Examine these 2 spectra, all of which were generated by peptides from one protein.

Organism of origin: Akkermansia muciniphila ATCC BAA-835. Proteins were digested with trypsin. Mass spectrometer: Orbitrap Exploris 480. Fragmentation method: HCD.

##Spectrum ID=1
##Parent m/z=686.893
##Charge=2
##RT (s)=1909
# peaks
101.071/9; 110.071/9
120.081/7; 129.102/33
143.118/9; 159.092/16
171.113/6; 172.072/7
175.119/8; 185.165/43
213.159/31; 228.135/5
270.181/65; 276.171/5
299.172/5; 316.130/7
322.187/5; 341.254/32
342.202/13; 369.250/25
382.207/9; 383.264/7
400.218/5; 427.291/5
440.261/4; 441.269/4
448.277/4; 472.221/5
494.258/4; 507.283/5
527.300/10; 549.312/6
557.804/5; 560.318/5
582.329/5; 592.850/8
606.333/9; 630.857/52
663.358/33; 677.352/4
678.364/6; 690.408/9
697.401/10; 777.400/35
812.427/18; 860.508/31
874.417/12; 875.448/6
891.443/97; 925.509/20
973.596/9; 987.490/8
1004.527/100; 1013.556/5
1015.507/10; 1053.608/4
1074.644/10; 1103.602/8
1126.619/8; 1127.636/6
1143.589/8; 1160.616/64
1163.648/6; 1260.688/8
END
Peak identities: 175.119 y1, 322.187 y2, 549.312 y5, 606.333 y6, 663.358 y7, 777.400 y8, 891.443 y9, 1004.527 y10, 1103.602 y11, 1160.616 y12, 213.159 b2, 270.181 b3, 369.250 b4, 874.417 y9-NH3, 494.258 y10-NH3++, 1143.589 y12-NH3, 185.165 a2, 341.254 a4, 172.072 internal-NG, 228.135 internal-IN, 383.264 internal-LGVI, 120.081 Imm-F
Possible sequences:
1) VLGVINNGGGGIFR - 0.90
Likely co-fragmented peptide: AVQTIGIEITSIK, 2+, precursor 686.90. Ions: 171.113 b2, 299.172 b3, 400.218 b4, 448.277 y4, 690.408 y6, 860.508 y8, 973.596 y9, 1074.644 y10

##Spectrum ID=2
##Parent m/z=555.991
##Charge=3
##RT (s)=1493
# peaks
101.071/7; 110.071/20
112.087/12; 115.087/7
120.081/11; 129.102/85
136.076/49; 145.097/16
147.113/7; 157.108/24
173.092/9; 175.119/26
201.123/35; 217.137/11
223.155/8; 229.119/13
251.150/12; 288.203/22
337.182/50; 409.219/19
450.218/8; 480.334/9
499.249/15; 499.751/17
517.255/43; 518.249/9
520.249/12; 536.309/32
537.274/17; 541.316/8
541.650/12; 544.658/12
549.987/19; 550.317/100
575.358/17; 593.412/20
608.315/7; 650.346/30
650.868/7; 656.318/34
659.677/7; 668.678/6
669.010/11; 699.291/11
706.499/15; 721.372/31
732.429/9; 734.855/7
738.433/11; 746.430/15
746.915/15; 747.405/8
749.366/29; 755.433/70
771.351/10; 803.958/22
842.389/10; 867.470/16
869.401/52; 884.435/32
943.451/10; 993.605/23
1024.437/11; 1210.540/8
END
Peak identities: 175.119 y1, 517.255 y5, 337.182 y6++, 537.274 y10++, 755.433 y14++, 480.334 b4, 593.412 b5, 706.499 b6, 993.605 b9, 575.358 b10++, 746.430 b14++, 157.108 y1-H2O, 771.351 y7-NH3, 842.389 y8-NH3, 746.915 y14-NH3++, 288.203 b5-H2O++, 549.987 parent-H2O+++, 550.317 parent-NH3+++, 145.097 internal-TA-CO, 173.092 internal-TA, 112.087 Imm-R-NH3
Possible sequences:
1) RPLLLLTADRPAACR - 0.99

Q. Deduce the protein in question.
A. 2-succinyl-5-enolpyruvyl-6-hydroxy-3-cyclohexene-1-carboxylate synthase (menD, B2UPN5).

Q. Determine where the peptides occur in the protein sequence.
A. RPLLLLTADRPAACR (95-109), VLGVINNGGGGIFR (441-454).

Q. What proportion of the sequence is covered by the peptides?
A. The sequence coverage is 29 of 533 residues, equal to 5%.